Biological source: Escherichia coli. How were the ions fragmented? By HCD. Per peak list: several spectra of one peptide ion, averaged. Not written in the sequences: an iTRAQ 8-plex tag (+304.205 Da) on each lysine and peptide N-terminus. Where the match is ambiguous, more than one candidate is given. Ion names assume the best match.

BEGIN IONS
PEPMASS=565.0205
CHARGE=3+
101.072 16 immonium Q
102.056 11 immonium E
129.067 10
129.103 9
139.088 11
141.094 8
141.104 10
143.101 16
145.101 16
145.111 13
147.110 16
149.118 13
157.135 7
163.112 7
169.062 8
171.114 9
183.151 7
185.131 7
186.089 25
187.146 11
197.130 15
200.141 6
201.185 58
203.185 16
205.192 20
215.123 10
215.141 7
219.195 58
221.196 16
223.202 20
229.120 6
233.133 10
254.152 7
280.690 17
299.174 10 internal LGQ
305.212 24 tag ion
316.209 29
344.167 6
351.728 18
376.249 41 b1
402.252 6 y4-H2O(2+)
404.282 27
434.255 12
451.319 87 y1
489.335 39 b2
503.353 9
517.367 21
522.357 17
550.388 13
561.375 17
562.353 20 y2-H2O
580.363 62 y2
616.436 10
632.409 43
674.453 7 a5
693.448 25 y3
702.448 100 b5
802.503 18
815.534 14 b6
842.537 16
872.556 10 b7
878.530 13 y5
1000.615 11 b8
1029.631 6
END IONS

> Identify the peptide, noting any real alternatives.
ALAAALGQIEK, 0.99

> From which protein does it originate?
Protein RecA (recA, P0A7G6), residues 10 to 20.

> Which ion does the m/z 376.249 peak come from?
The peak at m/z 376.249 comes from b1, that is, the first residue (A), charge 1+.

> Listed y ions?
y1, y2, y3 and y5.

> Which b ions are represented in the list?
b1, b2, b5, b6, b7 and b8.